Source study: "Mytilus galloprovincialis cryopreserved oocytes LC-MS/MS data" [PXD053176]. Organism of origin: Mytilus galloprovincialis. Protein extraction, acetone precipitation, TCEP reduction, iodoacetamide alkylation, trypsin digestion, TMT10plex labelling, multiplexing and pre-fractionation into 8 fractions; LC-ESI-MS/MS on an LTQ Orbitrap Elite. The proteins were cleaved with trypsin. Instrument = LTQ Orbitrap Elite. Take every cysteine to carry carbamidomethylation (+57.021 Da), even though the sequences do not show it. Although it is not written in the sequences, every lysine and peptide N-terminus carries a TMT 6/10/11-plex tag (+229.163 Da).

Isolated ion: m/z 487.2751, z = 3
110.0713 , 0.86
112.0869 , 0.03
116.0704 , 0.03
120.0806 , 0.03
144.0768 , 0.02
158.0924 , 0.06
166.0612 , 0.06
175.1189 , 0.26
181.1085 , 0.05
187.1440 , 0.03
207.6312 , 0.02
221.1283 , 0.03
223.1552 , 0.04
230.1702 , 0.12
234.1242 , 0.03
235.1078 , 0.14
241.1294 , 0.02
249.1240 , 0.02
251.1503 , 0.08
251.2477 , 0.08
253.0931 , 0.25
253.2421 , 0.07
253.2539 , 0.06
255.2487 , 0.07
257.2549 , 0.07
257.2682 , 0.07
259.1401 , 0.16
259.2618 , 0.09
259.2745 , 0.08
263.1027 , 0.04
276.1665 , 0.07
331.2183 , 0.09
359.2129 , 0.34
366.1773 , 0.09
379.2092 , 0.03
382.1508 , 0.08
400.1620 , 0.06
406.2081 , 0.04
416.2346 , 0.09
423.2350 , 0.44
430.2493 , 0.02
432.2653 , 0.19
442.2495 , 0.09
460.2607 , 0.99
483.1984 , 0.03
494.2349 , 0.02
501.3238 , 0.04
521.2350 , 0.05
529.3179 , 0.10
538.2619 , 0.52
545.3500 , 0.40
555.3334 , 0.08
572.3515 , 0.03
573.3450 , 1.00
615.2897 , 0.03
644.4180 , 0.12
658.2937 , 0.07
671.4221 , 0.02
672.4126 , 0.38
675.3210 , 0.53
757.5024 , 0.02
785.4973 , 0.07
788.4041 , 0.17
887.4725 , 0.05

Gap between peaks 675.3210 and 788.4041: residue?
Gap: 113.0831 | Match: leucine or isoleucine (L/I) | Residue mass: 113.0841

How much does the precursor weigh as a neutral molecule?
Neutral mass = 3 × (m/z − 1.00728) = 1458.803 Da.

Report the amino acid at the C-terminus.
R, arginine.

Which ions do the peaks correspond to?
110.0713 imm H, 112.0869 imm R-NH3, 120.0806 imm F, 158.0924 y1-NH3, 175.1189 y1, 221.1283 int. FT-CO, 223.1552 int. LH-CO, 230.1702 intact tag, 235.1078 int. DF-CO, 249.1240 int. FT, 251.1503 int. LH, 253.0931 int. HD, 259.1401 y2-NH3, 263.1027 int. DF, 276.1665 y2, 331.2183 a1, 359.2129 b1, 366.1773 int. LHD, 400.1620 int. HDF, 406.2081 y3-NH3, 423.2350 y3, 432.2653 a2, 442.2495 b2-H2O, 460.2607 b2, 521.2350 y4-NH3, 538.2619 y4, 545.3500 a3, 555.3334 b3-H2O, 573.3450 b3, 644.4180 a4, 658.2937 y5-NH3, 672.4126 b4, 675.3210 y5, 757.5024 a5, 785.4973 b5, 788.4041 y6, 887.4725 y7

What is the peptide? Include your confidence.
ETLVLHDFTR
P(correct): 0.99
Alternatives: none in contention